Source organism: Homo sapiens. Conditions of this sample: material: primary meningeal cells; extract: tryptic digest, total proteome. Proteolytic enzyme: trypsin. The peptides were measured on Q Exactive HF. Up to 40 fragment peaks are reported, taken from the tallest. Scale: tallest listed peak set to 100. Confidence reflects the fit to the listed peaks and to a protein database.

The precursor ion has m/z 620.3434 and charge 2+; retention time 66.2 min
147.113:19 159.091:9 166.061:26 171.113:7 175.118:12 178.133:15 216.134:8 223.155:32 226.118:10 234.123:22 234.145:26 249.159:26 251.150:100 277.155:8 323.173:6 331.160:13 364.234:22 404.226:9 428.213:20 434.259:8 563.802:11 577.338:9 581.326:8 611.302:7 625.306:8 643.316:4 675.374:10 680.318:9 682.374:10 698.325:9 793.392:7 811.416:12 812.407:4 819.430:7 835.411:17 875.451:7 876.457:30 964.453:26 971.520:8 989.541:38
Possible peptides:
1) LHLGHTFSLSK (99%)
Matched intensity: 53% | Taxon: Homo sapiens
Annotated peaks: 147.11: y1 +K | 234.15: y2 +S | 434.26: y4 +SL | 581.33: y5 +F | 682.37: y6 +T | 819.43: y7 +H | 876.46: y8 +G | 989.54: y9 +L | 563.80: y10^2 +H | 251.15: b2 +LH | 364.23: b3 +L | 216.13: y2-H2O | 971.52: y9-H2O | 875.45: b8-H2O | 223.16: a2 | 171.11: internal LG